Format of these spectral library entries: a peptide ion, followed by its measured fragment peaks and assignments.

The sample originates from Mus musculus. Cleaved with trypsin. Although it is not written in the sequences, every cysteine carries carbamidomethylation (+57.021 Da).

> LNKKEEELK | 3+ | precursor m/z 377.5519
1) 110.07|31
2) 128.08|19
3) 129.10|100 y1-H2O
4) 129.14|14
5) 130.09|38 y1-NH3
6) 147.11|79 y1
7) 155.08|13
8) 173.09|11
9) 175.12|62
10) 185.16|37
11) 209.09|15
12) 226.12|13
13) 244.17|15
14) 260.20|24 y2
15) 287.21|33
16) 312.18|14
17) 315.20|99
18) 329.22|11
19) 409.23|25
20) 415.21|11
21) 425.27|15
22) 442.24|11
23) 452.26|12 y7^2
24) 453.79|61
25) 481.28|20
26) 499.29|14
27) 500.28|11 y8-H2O^2
28) 500.77|20 y8-NH3^2
29) 504.31|43
30) 509.28|40 y8^2
31) 521.30|29
32) 525.26|15
33) 526.24|22
34) 537.32|12
35) 543.27|22
36) 547.83|33
37) 562.30|12
38) 647.32|16 y5
39) 656.35|37
40) 775.42|27 y6
ID confidence: 0.99